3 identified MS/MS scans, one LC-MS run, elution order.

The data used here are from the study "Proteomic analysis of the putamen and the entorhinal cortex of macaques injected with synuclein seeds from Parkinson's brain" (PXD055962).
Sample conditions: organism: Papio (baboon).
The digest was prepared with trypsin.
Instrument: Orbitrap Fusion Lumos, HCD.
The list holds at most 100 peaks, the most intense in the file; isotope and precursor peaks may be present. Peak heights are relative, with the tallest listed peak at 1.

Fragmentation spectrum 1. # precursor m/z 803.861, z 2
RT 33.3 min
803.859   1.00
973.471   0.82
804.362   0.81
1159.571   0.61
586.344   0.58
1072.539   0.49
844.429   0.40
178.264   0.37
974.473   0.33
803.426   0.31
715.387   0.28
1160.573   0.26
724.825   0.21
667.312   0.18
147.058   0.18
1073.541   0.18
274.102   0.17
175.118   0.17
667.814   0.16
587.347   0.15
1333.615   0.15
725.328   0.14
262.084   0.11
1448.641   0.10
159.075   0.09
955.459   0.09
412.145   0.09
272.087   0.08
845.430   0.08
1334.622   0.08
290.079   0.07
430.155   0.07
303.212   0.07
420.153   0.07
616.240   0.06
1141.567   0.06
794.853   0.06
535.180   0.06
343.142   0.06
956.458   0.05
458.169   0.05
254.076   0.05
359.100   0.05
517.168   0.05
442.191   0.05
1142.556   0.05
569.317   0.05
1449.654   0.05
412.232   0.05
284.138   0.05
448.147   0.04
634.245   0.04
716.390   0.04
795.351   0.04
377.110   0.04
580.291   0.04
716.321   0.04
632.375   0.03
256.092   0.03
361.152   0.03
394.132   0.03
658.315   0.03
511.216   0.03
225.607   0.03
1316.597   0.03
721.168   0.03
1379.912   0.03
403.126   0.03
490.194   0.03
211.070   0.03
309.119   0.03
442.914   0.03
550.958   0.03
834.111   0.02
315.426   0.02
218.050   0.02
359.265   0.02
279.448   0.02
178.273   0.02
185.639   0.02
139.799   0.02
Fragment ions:
m/z 175.118: y1 +R
m/z 303.212: y2 +K
m/z 586.344: y4 +PW
m/z 715.387: y5 +E
m/z 844.429: y6 +E
m/z 973.471: y7 +E
m/z 1072.539: y8 +V
m/z 1159.571: y9 +S
m/z 580.291: y9++
m/z 1333.615: y10 +C(+71.04)
m/z 667.312: y10++
m/z 1448.641: y11 +D
m/z 724.825: y11++
m/z 159.075: b2 +SA
m/z 274.102: b3 +D
m/z 448.147: b4 +C(+71.04)
m/z 535.180: b5 +S
m/z 634.245: b6 +V
m/z 569.317: y4-NH3
m/z 955.459: y7-H2O
m/z 1141.567: y9-H2O
m/z 1316.597: y10-NH3
m/z 256.092: b3-H2O
m/z 517.168: b5-H2O
m/z 616.240: b6-H2O
m/z 420.153: a4
m/z 794.853: precursor-H2O++
m/z 803.859: precursor++
m/z 262.084: internal C(+71.04)S
m/z 284.138: internal PW
m/z 290.079: internal DC(+71.04)
m/z 343.142: internal C(+71.04)SV-H2O
m/z 359.100: internal DC(+71.04)S-H2O
m/z 361.152: internal C(+71.04)SV
m/z 377.110: internal DC(+71.04)S
m/z 412.232: internal PWK
m/z 490.194: internal C(+71.04)SVE
m/z 587.347: y4 13C
m/z 667.814: y10++ 13C
m/z 716.390: y5 13C
m/z 725.328: y11++ 13C
m/z 795.351: precursor-H2O++ 13C
m/z 804.362: precursor++ 13C
m/z 845.430: y6 13C
m/z 956.458: y7-H2O 13C
m/z 974.473: y7 13C
m/z 1073.541: y8 13C
m/z 1160.573: y9 13C
m/z 1334.622: y10 13C
m/z 1449.654: y11 13C
Suggested sequence: SADC(+71.04)SVEEEPWKR
Confidence in the match: 90%
Competing matches: nothing close
Theoretical neutral mass: 1605.7093 Da | Bonds covered: 10 of 12 | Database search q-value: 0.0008 | Neutral mass: 1605.707 Da | Order not fixed by the main ion series: S1-A2, P10-W11

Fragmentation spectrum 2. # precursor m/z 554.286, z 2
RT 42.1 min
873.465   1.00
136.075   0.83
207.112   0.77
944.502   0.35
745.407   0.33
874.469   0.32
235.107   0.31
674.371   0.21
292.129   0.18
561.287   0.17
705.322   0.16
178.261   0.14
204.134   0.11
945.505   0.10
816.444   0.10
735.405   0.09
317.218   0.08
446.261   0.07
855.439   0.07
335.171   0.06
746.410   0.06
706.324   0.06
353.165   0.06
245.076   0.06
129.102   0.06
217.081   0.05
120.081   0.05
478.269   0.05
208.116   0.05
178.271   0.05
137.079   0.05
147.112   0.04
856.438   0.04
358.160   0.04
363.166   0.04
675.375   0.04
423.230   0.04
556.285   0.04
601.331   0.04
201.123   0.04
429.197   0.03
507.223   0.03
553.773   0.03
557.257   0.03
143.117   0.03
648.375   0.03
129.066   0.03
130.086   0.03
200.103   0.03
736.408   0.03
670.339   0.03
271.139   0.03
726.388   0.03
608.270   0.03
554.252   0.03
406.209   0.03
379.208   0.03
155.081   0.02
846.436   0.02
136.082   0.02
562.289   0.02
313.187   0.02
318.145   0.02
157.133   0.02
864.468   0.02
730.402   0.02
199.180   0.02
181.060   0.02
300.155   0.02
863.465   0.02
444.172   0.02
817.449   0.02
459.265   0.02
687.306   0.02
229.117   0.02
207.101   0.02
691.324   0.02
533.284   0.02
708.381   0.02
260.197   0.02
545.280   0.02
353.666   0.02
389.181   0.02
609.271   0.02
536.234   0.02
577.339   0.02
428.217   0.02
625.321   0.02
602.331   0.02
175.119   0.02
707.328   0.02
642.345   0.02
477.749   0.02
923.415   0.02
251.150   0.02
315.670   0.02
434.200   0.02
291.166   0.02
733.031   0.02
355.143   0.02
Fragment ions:
m/z 147.112: y1 +K
m/z 204.134: y2 +G
m/z 317.218: y3 +L
m/z 446.261: y4 +E
m/z 561.287: y5 +D
m/z 674.371: y6 +L
m/z 745.407: y7 +A
m/z 816.444: y8 +A
m/z 873.465: y9 +G
m/z 944.502: y10 +A
m/z 235.107: b2 +YA
m/z 292.129: b3 +G
m/z 363.166: b4 +A
m/z 434.200: b5 +A
m/z 129.102: y1-H2O
m/z 130.086: y1-NH3
m/z 207.112: a2
m/z 335.171: a4
m/z 406.209: a5
m/z 545.280: precursor-H2O++
m/z 129.066: internal AG
m/z 200.103: internal AGA
m/z 201.123: internal LD-CO
m/z 217.081: internal DE-CO
m/z 229.117: internal LD
m/z 245.076: internal DE
m/z 271.139: internal AGAA
m/z 300.155: internal ALD
m/z 313.187: internal GAAL
m/z 358.160: internal LDE
m/z 429.197: internal ALDE
m/z 136.075: immonium Y
m/z 137.079: immonium Y 13C
m/z 208.116: a2 13C
m/z 562.289: y5 13C
m/z 675.375: y6 13C
m/z 746.410: y7 13C
m/z 817.449: y8 13C
m/z 874.469: y9 13C
m/z 945.505: y10 13C
Suggested sequence: YAGAALDELGK
Confidence in the match: 99%
Competing matches: nothing close
Theoretical neutral mass: 1106.5608 Da | Bonds covered: 10 of 10 | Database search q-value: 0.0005 | Neutral mass: 1106.557 Da | Order not fixed by the main ion series: none

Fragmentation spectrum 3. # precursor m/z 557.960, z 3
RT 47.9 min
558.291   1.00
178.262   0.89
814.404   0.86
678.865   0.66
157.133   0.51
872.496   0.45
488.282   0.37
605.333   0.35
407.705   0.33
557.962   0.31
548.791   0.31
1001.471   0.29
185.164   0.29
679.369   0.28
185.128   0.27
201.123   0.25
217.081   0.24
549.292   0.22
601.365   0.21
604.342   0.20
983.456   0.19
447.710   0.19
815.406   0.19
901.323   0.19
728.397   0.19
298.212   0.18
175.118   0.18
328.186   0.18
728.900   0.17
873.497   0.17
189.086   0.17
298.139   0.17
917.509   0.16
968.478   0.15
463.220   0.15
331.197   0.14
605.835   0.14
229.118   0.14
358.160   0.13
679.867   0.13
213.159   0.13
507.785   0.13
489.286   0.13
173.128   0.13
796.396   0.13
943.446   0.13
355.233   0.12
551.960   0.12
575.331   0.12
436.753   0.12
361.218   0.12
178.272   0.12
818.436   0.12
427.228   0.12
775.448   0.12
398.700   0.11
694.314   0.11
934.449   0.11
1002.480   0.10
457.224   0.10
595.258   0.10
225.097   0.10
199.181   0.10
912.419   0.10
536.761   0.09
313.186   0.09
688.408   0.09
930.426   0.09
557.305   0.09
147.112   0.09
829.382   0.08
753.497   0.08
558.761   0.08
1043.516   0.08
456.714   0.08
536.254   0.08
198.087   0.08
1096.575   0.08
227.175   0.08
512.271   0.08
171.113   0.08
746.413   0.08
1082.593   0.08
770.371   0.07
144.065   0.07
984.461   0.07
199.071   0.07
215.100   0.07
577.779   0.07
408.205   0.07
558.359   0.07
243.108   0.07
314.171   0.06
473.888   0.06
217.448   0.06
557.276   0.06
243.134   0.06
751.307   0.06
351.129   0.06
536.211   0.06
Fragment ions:
m/z 175.118: y1 +R
m/z 488.282: y4 +AIE
m/z 601.365: y5 +L
m/z 427.228: y7++ +N(+0.98)H
m/z 968.478: y8 +D
m/z 1096.575: y9 +K
m/z 548.791: y9++
m/z 605.333: y10++ +L
m/z 678.865: y11++ +F
m/z 728.397: y12++ +V
m/z 217.081: b2 +DT
m/z 463.220: b4 +VF
m/z 934.449: b8
m/z 536.254: b9++ +H
m/z 199.071: b2-H2O
m/z 298.139: b3-H2O
m/z 189.086: a2
m/z 551.960: precursor-H2O+++
m/z 557.962: precursor+++
m/z 298.212: internal LAI
m/z 314.171: internal AIE
m/z 489.286: y4 13C
m/z 536.761: b9++ 13C
m/z 549.292: y9++ 13C
m/z 605.835: y10++ 13C
m/z 679.369: y11++ 13C
m/z 679.867: y11++ 13C2
m/z 728.900: y12++ 13C
Suggested sequence: DTVFLKDN(+0.98)HLAIER
Confidence in the match: 99%
Competing matches: nothing close
Theoretical neutral mass: 1670.8628 Da | Bonds covered: 10 of 13 | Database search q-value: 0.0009 | Neutral mass: 1670.858 Da | Order not fixed by the main ion series: D1-T2, A11-E13